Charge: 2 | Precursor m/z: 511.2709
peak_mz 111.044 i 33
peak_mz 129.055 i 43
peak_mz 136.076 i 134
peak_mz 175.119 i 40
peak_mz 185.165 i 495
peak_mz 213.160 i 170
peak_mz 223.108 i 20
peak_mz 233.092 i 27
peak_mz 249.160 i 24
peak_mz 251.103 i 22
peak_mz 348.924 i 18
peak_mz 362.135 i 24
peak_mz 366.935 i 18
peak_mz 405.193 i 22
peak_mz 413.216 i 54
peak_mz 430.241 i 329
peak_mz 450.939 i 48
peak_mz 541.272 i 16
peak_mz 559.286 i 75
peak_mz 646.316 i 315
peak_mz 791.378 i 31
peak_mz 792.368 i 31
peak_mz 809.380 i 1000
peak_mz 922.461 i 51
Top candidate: VIYSQ[+0.9840]PSAR - 99%
Mods: deamidation on Q5 | Chemical formula: C45H72N12O15 | Precursor mass error: +3.2 ppm | Explained intensity: 91% | Cleavages seen: 6 of 8 | Protein match: Junctional adhesion molecule A (F11R, Q9Y624) | Position in protein: 278-286 | Measured neutral mass: 1020.527 Da
Interpreted peaks: 136.076: Imm-Y, 175.119: y(1), 185.165: a(2), 213.160: b(2), 223.108: internal YS-CO, 233.092: internal YS-H2O, 251.103: internal YS, 405.193: y(7)^2, 413.216: y(4)-NH3, 430.241: y(4), 541.272: y(5)-H2O, 559.286: y(5), 646.316: y(6), 809.380: y(7), 922.461: y(8)

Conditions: The sample was sourced from Homo sapiens. Proteolysis: trypsin. Fragmentation type: HCD.